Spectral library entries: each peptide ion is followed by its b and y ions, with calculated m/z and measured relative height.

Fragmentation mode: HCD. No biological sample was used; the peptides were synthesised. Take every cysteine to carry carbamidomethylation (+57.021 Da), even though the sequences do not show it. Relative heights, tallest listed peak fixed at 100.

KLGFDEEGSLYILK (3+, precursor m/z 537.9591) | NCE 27
147.113	23	y1
242.186	14	b2
260.197	32	y2
268.676	5	y4++
281.155	2	b5++
299.208	4	b3
325.218	10	y5++
345.676	6	b6++
368.734	7	y6++
373.281	26	y3
397.245	6	y7++
410.198	6	b7++
438.709	2	b8++
446.276	14	b4
482.225	3	b9++
526.287	9	y9++
536.344	85	y4
561.303	57	b5
620.298	1	b11++
649.428	44	y5
676.840	2	b12++
690.346	85	b6
733.382	1	b13++
736.460	29	y6
793.482	100	y7
819.388	19	b7
876.410	11	b8
922.524	16	y8
963.442	13	b9
1076.526	5	b10
1239.589	4	b11
1352.673	1	b12

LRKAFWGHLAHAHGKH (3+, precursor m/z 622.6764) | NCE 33
156.077	100	y1
270.192	3	b2
284.172	4	y2
341.193	8	y3
343.678	3	y6++
379.196	2	y7++
435.738	3	y8++
478.252	10	y4
498.780	22	b8++
549.289	9	y5
555.322	10	b9++
590.841	4	b10++
616.393	3	b5
659.370	5	b11++
686.348	8	y6
694.889	5	b12++
757.385	14	y7
763.418	4	b13++
791.929	3	b14++
802.472	2	b6
855.976	10	b15++
859.494	7	b7
870.469	6	y8
996.553	4	b8
1180.674	4	b10
1317.733	2	b11
1388.770	2	b12

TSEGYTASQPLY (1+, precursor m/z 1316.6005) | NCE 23
295.165	2	y2
392.218	21	y3
520.277	16	y4
538.214	4	b5
607.309	6	y5
639.262	5	b6
678.346	7	y6
710.299	17	b7
779.393	9	y7
797.331	8	b8
925.390	100	b9
942.457	2	y8
999.478	5	y9
1022.443	5	b10
1128.521	3	y10
1135.527	22	b11

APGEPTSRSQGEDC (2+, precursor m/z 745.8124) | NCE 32
169.097	15	b2
179.048	13	y1
226.119	13	b3
294.075	17	y2
355.161	51	b4
480.139	3	y4
568.735	17	y10++
656.792	13	b13++
710.294	44	y13++
851.331	3	y7
938.363	8	y8
1011.485	5	b10
1136.464	100	y10
1197.549	5	b12
1265.506	4	y11
1322.528	26	y12

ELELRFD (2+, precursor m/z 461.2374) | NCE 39
134.045	11	y1
243.134	12	b2
281.113	16	y2
437.214	47	y3
550.298	93	y4
641.362	2	b5
679.341	100	y5
792.425	8	y6

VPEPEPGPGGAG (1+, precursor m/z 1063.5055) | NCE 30
197.128	2	b2
326.171	2	b3
358.172	13	y5
415.194	5	y6
512.246	100	y7
552.266	6	b5
641.289	1	y8
706.341	4	b7
738.342	24	y9
867.384	2	y10
917.436	1	b10
964.437	6	y11
988.473	3	b11

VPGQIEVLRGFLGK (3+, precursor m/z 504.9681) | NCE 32
147.113	9	y1
197.128	7	b2
204.134	13	y2
317.218	4	y3
445.285	7	y8++
509.806	11	y9++
521.308	4	y5
566.348	24	y10++
624.335	2	b6
630.377	17	y11++
658.888	100	y12++
677.409	4	y6
707.414	59	y13++
790.493	7	y7
889.562	9	y8
1018.604	15	y9
1131.688	9	y10

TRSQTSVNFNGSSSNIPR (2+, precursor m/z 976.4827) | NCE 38
175.119	36	y1
258.156	21	b2
272.172	100	y2
385.256	7	y3
574.294	14	b5
673.363	14	y6
760.395	36	y7
817.416	36	y8
874.438	29	b8
925.959	14	y17++
931.459	36	y9
1021.506	14	b9
1078.528	29	y10
1135.549	7	b10
1192.571	57	y11
1291.639	14	y12
1378.671	29	y13
1479.719	14	y14
1567.710	14	b15
1694.809	7	y16

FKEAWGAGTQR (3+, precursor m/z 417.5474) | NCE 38
175.119	34	y1
202.616	2	y3++
276.171	8	b2
295.156	2	y6++
303.178	24	y2
404.225	17	y3
405.213	7	b3
461.247	100	y4
476.250	5	b4
532.284	25	y5
589.305	49	y6
719.351	5	b6
775.385	2	y7
846.422	4	y8
975.464	2	y9

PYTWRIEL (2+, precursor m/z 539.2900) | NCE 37
132.102	7	y1
261.123	17	b2
352.679	3	b5++
362.171	3	b3
473.743	2	b7++
530.330	6	y4
716.409	22	y5
817.457	100	y6
980.520	85	y7

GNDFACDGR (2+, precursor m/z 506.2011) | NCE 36
172.072	29	b2
175.119	7	y1
232.140	72	y2
287.099	25	b3
347.167	14	y3
507.198	51	y4
578.235	100	y5
725.304	36	y6
840.331	25	y7